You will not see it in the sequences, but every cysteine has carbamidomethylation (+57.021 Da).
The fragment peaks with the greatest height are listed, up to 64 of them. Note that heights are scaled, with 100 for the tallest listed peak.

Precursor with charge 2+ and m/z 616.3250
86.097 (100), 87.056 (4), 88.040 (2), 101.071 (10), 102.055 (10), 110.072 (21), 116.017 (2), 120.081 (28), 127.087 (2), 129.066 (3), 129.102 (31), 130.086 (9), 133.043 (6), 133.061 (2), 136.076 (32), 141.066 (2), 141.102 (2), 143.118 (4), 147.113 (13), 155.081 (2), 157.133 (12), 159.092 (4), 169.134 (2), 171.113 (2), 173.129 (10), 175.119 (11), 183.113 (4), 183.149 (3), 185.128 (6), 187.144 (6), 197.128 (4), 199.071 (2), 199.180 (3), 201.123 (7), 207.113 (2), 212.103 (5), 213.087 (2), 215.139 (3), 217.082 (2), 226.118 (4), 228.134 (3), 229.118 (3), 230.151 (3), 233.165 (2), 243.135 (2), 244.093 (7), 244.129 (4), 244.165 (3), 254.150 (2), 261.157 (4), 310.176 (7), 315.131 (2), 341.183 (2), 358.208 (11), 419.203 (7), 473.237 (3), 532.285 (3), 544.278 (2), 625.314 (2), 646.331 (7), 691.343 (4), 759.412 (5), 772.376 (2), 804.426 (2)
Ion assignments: 147.113 (y1) | 310.176 (y2) | 473.237 (y3) | 544.278 (y4) | 691.343 (y5) | 804.426 (y6) | 185.128 (b2) | 759.412 (b7) | 129.102 (y1-H2O) | 130.086 (y1-NH3) | 157.133 (a2) | 233.165 (internal IF-CO) | 244.093 (internal DQ) | 261.157 (internal IF) | 315.131 (internal ADQ) | 86.097 (imm. L/I) | 88.040 (imm. D) | 101.071 (imm. Q) | 120.081 (imm. F) | 136.076 (imm. Y)
Ranking:
  LADQIFAYYK | high, 99%
Modifications: none
Precursor error: +5.7 ppm
Matched intensity: 59%
Bonds covered: 7 of 9
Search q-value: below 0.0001

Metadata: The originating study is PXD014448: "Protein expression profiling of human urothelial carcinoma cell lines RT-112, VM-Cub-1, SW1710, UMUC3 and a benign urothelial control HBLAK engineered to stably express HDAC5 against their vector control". This sample is of Homo sapiens origin. Experimental condition: strain: UM-UC-3; material: cultured cells; genotype: HDAC5 overexpression (lentiviral); health: urothelial carcinoma; medium: DMEM GlutaMAX with 10% fetal calf serum. The digestion used trypsin. Precursors were fragmented using HCD; instrument: Q Exactive.